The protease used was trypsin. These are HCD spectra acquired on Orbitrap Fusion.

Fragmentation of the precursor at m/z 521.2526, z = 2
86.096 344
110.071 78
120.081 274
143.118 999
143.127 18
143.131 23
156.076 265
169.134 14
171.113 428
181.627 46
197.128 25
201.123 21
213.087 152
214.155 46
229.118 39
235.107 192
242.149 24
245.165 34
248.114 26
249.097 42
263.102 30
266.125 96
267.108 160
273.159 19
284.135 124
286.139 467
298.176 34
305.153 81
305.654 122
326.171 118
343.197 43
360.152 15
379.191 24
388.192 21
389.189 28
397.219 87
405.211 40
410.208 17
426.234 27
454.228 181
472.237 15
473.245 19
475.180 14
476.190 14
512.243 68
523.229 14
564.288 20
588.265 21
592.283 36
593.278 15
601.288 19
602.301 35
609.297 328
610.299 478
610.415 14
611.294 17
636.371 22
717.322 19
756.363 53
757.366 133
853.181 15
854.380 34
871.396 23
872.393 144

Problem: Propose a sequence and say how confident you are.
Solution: GLDFPDIQH
Chance of being right: 99%

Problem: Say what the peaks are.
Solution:
86.096 → imm(L/I)
110.071 → imm(H)
120.081 → imm(F)
143.118 → a2
156.076 → y1
171.113 → b2
201.123 → internal LD-CO
213.087 → internal PD
214.155 → internal IQ-CO
229.118 → internal LD
235.107 → internal DF-CO
242.149 → internal IQ
248.114 → y4-NH3^2
263.102 → internal DF
266.125 → y2-H2O
267.108 → y2-NH3
284.135 → y2
286.139 → b3
305.153 → y5^2
326.171 → internal PDI
360.152 → internal DFP
397.219 → y3
454.228 → internal PDIQ
475.180 → internal DFPD
512.243 → y4
609.297 → y5
756.363 → y6
871.396 → y7

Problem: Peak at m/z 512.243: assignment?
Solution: m/z 512.243 = y4; the last 4 residues (DIQH), charge 1+.

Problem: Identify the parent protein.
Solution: Putative DEAD-box ATP-dependent RNA helicase 43 (RH43, Q9SZB4), residues 411 to 419 (not unique: other genes encoding it, 6).

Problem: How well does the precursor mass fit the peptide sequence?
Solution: That is an error of -2.0 ppm, since the calculated m/z is 521.2536.

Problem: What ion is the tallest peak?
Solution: mz=143.118; ion=a2; description=the first 2 residues (GL), charge 1+, minus CO